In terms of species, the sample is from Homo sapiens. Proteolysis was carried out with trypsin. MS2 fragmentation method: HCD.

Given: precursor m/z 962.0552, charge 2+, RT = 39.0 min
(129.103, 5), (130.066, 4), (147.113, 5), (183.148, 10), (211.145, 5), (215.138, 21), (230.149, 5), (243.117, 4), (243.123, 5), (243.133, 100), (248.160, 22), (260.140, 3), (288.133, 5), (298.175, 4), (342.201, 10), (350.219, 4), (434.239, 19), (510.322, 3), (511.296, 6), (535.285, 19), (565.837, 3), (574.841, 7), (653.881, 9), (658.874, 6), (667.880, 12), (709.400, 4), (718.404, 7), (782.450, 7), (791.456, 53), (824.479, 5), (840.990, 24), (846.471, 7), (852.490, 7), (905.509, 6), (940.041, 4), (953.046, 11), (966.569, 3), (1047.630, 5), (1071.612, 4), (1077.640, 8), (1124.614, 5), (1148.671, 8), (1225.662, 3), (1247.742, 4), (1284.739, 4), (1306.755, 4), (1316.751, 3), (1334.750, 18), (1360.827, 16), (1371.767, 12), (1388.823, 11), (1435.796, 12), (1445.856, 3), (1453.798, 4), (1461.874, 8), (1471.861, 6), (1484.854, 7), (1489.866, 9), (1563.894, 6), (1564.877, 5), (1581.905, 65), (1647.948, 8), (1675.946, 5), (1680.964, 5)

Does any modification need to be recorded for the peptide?
None to report.

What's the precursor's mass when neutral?
The expression (m/z − 1.00728) × 2 evaluates to 1922.096 Da.

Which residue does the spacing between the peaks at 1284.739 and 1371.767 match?
They sit 87.028 apart, and that matches serine (S) (residue mass 87.032).

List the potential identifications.
1. IEVPISGRPKPTITWTK, probability 99%

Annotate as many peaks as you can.
129.103: y1-H2O | 147.113: y1 | 183.148: int PI-CO | 211.145: int PI | 215.138: a2 | 230.149: y2-H2O | 243.133: b2 | 248.160: y2 | 260.140: int TW-CO | 288.133: int TW | 298.175: int PIS | 342.201: b3 | 434.239: y3 | 511.296: int PISGR | 535.285: y4 | 782.450: y14-H2O^2 | 791.456: y14^2 | 840.990: y15^2 | 846.471: y7 | 852.490: b8 | 905.509: y16^2 | 953.046: precursor-H2O^2 | 1071.612: y9 | 1077.640: b10 | 1284.739: y11 | 1360.827: a13 | 1371.767: y12 | 1388.823: b13 | 1461.874: a14 | 1471.861: b14-H2O | 1484.854: y13 | 1489.866: b14 | 1563.894: y14-H2O | 1564.877: y14-NH3 | 1581.905: y14 | 1647.948: a15 | 1675.946: b15 | 1680.964: y15

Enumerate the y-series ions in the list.
y1, y2, y3, y4, y7, y9, y11, y12, y13, y14, y15 and y16.

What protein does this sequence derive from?
Titin (TTN, Q8WZ42), residues 24176 to 24192.

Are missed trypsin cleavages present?
None.